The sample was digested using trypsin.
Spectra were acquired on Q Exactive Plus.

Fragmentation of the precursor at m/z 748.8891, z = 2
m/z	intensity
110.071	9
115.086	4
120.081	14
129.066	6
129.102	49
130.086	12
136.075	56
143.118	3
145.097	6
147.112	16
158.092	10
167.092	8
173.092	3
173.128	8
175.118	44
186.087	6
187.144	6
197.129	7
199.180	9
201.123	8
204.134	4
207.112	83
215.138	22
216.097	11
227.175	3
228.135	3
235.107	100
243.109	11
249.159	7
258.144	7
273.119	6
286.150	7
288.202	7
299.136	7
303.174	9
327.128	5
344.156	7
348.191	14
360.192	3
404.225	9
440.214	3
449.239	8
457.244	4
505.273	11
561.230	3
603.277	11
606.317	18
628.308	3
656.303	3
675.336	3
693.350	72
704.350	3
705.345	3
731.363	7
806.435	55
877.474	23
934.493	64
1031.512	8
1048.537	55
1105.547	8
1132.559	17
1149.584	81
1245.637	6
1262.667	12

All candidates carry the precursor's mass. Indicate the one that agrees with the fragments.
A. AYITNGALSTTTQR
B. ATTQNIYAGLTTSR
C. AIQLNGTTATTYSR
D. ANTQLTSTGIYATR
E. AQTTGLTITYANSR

AYITNGALSTTTQR, candidate A. Matched b and y fragment ions: 15 for A, 2 for B, 1 for C, 2 for D and 1 for E.

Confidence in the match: 99%
Labelled peaks: int. GA 129.066, imm. Y 136.075, y1-NH3 158.092, int. LS-CO 173.128, y1 175.118, int. IT-CO 187.144, int. IT-H2O 197.129, int. LS 201.123, a2 207.112, int. IT 215.138, int. TN 216.097, b2 235.107, int. NGA 243.109, int. TNG 273.119, y2-NH3 286.150, y2 303.174, int. TNGA 344.156, b3 348.191, y3 404.225, b4 449.239, y4 505.273, b6-NH3 603.277, y5 606.317, y6-H2O 675.336, y6 693.350, y7 806.435, y8 877.474, y9 934.493, y10-NH3 1031.512, y10 1048.537, y11-NH3 1132.559, y11 1149.584, y12-NH3 1245.637, y12 1262.667